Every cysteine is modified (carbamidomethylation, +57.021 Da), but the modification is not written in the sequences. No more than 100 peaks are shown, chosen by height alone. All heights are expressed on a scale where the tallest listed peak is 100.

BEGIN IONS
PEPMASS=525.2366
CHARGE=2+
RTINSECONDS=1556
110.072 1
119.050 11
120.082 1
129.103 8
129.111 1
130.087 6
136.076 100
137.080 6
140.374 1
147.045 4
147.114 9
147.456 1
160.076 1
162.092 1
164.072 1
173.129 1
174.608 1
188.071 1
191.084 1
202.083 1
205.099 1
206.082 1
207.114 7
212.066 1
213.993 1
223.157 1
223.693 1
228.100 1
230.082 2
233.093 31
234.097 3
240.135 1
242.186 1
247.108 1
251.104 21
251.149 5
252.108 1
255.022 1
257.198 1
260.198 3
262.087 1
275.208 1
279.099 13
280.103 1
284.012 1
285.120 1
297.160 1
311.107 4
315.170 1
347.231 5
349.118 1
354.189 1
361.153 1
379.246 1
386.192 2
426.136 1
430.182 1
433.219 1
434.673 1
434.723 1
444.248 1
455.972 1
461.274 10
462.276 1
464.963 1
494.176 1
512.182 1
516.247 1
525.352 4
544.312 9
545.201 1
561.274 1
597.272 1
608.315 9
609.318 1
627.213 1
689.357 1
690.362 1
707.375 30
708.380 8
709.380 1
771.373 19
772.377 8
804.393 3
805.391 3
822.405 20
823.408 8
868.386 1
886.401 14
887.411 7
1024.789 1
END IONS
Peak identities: imm(Y) at 136.076, y6-CH4SO at 707.375, a2 at 251.104, y7-CH4SO at 822.405, y6 at 771.373, y7 at 886.401, b2 at 279.099, y4 at 461.274, y5 at 608.315, y1 at 147.114, y5-CH4SO at 544.312, y1-H2O at 129.103, y7-CH4SO iso1 at 823.408, y6-CH4SO iso1 at 708.380, y6 iso1 at 772.377, y7 iso1 at 887.411, y1-NH3 at 130.087, imm(Y) iso1 at 137.080, y3 at 347.231, internal YM[Oxidation] at 311.107, y2 at 260.198, y6²⁺ at 386.192, y6-CH4SO²⁺ at 354.189, y7-H2O at 868.386, internal YM[Oxidation]NS at 512.182, internal NSL at 315.170, y4-NH3 at 444.248, a2 iso1 at 252.108, b2 iso1 at 280.103, y5 iso1 at 609.318, internal M[Oxidation]N at 262.087, y4 iso1 at 462.276, y6-CH4SO iso2 at 709.380, internal DYM[Oxidation] at 426.136, internal NS at 202.083, internal M[Oxidation]NS at 349.118, y2-H2O at 242.186
Best match: YDYM[Oxidation]NSLK [99%]
Formula: C46H68N10O16S | Calculated mass: 1048.4535 Da | Matched intensity: 75% | Source protein: Endoribonuclease LACTB2 (LACTB2, Q53H82) | Protein's organism: Homo sapiens | Observed mass: 1048.459 Da | Order taken from the database: none

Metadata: Material from Homo sapiens was analysed. Fragmentation = HCD.